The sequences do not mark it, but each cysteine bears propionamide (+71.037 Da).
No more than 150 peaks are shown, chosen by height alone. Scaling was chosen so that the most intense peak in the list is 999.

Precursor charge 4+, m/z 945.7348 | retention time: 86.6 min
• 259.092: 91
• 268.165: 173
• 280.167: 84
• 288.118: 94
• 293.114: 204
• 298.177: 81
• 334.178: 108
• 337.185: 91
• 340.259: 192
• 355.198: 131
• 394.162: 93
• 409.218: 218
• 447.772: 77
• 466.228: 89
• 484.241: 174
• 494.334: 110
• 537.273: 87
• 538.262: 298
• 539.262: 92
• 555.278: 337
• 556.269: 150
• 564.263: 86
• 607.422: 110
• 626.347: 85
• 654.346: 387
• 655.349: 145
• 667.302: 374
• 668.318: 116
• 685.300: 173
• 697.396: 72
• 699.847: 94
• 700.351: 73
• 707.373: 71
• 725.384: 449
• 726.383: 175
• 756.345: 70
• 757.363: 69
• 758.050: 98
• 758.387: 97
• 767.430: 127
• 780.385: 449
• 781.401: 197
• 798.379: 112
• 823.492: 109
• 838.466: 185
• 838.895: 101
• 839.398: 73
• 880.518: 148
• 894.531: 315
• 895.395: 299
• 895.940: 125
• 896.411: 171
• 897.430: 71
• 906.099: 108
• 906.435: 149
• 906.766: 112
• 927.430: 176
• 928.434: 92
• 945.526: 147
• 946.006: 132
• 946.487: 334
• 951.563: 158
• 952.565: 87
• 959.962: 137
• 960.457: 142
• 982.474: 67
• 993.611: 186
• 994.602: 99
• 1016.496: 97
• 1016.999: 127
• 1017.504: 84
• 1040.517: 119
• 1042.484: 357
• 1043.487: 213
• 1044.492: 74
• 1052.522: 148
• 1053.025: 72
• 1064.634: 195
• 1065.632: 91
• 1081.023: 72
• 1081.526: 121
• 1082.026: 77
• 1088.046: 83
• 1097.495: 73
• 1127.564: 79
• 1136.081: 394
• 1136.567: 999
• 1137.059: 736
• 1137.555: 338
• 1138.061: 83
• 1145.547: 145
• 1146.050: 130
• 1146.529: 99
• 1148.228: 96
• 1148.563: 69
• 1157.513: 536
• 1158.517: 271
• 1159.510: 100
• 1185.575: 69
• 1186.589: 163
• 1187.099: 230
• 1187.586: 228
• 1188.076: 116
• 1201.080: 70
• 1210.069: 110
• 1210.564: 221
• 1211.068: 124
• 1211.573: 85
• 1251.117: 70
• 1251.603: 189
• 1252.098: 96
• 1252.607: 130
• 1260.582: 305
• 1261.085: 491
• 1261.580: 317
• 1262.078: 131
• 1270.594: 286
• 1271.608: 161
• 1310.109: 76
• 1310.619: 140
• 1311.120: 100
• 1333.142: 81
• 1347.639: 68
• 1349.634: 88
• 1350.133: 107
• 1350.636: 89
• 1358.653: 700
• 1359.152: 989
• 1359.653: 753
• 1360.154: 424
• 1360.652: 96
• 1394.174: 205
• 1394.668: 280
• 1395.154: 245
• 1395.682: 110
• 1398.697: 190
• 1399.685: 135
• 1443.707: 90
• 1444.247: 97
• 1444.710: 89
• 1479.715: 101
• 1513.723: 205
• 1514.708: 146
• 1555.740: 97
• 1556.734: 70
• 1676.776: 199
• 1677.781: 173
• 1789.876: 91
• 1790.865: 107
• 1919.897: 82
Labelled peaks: 409.218 y3 +YAR, 538.262 y4 +E, 667.302 y5 +E, 780.385 y6 +L, 1042.484 y8 +FD, 1157.513 y9 +D, 1270.594 y10 +I, 1398.697 y11 +K, 699.847 y11++, 1513.723 y12 +D, 757.363 y12++, 1676.776 y13 +Y, 838.895 y13++, 1789.876 y14 +L, 959.962 y15++ +E, 1016.496 y16++ +L, 1081.023 y17++ +E, 1145.547 y18++ +E, 1210.069 y19++ +E, 1260.582 y20++ +T, 1310.109 y21++ +V, 1358.653 y22++ +P, 906.099 y22+++, 1394.174 y23++ +A, 1443.707 y24++ +V, 340.259 b3 +ILI, 494.334 b5 +PG, 607.422 b6 +I, 823.492 b8 +SE, 894.531 b9 +A, 993.611 b10 +V, 1064.634 b11 +A, 1201.080 y19-H2O++, 1251.603 y20-H2O++, 1349.634 y22-H2O++, 259.092 int. EE, 268.165 int. IPG, 280.167 int. PVT-H2O, 288.118 int. SEA, 293.114 int. EY, 298.177 int. PVT, 355.198 int. PGIS, 484.241 int. PGISE, 555.278 int. PGISEA, 685.300 int. PVTEEE, 539.262 y4 iso1, 700.351 y11++ iso1, 839.398 y13++ iso1, 906.435 y22+++ iso1, 906.766 y22+++ iso2, 960.457 y15++ iso1, 1016.999 y16++ iso1, 1017.504 y16++ iso2, 1043.487 y8 iso1, 1044.492 y8 iso2, 1065.632 b11 iso1, 1081.526 y17++ iso1, 1082.026 y17++ iso2, 1146.050 y18++ iso1, 1158.517 y9 iso1, 1210.564 y19++ iso1, 1211.068 y19++ iso2, 1211.573 y19++ iso3, 1252.098 y20-H2O++ iso1, 1252.607 y20-H2O++ iso2, 1261.085 y20++ iso1, 1261.580 y20++ iso2, 1262.078 y20++ iso3, 1271.608 y10 iso1, 1310.619 y21++ iso1, 1311.120 y21++ iso2, 1350.133 y22-H2O++ iso1, 1350.636 y22-H2O++ iso2, 1359.152 y22++ iso1, 1359.653 y22++ iso2, 1360.154 y22++ iso3, 1394.668 y23++ iso1, 1677.781 y13 iso1, 1790.865 y14 iso1
First choice: ILIPGISEAVAPVTEEELELYDKIDFDLEEYAR 0.99
Theoretical neutral mass: 3778.9081 Da
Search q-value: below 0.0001
Order not shown by the fragments: P4-G5, S7-E8, F26-D27, Y31-R33
Probable co-eluting peptide: GIYETPAGTILYHAHLDIEAFTMDR (3+), giving 334.178 b3, 564.263 b5, 1097.495 y9, 1347.639 y11, 1555.740 y13

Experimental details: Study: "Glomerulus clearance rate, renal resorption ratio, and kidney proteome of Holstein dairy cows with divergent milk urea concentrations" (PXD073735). Sample from Bos taurus. Conditions of this sample: strain: German Holstein; material: kidney cortex and medulla; medium: total mixed ration, 15% crude protein. Digestion of the proteins employed trypsin. Tandem mass spectra were obtained on Q Exactive HF.